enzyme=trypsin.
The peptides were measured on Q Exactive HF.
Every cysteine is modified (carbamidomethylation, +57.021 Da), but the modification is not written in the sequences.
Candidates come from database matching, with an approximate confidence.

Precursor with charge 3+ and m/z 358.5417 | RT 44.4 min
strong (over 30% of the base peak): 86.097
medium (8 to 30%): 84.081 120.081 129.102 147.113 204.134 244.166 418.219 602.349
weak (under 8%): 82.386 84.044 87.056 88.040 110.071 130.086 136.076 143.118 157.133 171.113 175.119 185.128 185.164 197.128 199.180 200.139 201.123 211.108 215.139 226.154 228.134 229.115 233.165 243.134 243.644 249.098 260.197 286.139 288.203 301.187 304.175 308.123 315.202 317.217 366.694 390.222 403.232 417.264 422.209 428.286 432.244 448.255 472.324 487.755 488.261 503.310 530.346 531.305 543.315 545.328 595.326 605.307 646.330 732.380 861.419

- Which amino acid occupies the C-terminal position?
  Lysine [K].

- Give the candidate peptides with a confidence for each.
  RFNIDLAPK
Match probability: 99%

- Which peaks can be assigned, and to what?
  84.081 -> K-NH3 immonium, 86.097 -> L/I immonium, 87.056 -> N immonium, 88.040 -> D immonium, 120.081 -> F immonium, 129.102 -> y1-H2O, 130.086 -> y1-NH3, 147.113 -> y1, 157.133 -> internal LA-CO, 185.128 -> internal LA, 200.139 -> internal NI-CO, 226.154 -> y2-H2O, 228.134 -> internal NI, 244.166 -> y2, 304.175 -> b2, 315.202 -> y3, 390.222 -> a3, 418.219 -> b3, 428.286 -> y4, 503.310 -> a4, 531.305 -> b4, 543.315 -> y5, 646.330 -> b5
Another precursor seems to contribute: VIEHFFGPK, charge 3, m/z 358.53; its peaks: 301.187 -> y3, 448.255 -> y4, 595.326 -> y5, 732.380 -> y6, 861.419 -> y7